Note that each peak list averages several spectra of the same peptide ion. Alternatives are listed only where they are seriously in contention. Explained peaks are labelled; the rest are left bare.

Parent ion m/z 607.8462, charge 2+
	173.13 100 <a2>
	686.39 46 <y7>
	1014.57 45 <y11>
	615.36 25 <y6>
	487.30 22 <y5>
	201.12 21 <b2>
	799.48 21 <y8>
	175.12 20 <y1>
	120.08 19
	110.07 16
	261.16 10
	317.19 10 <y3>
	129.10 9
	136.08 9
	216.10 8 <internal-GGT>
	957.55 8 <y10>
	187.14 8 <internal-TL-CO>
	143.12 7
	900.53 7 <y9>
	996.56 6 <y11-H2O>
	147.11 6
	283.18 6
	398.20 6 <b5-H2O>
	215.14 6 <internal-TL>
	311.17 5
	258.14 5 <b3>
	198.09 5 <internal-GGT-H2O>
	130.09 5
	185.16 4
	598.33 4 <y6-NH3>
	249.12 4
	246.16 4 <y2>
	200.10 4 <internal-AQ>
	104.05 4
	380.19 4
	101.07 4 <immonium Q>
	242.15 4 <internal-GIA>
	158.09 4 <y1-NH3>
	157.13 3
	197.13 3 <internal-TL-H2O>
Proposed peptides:
1. SLGGTLAQGIAAR, 0.99
Modifications: none
Chemical formula: C51H91N17O17
Matched intensity: 78%
Taxon: Escherichia coli
Residues whose order the peaks leave open: S1-L2, G9-I10

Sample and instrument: Organism: Escherichia coli. Fragmentation method: HCD.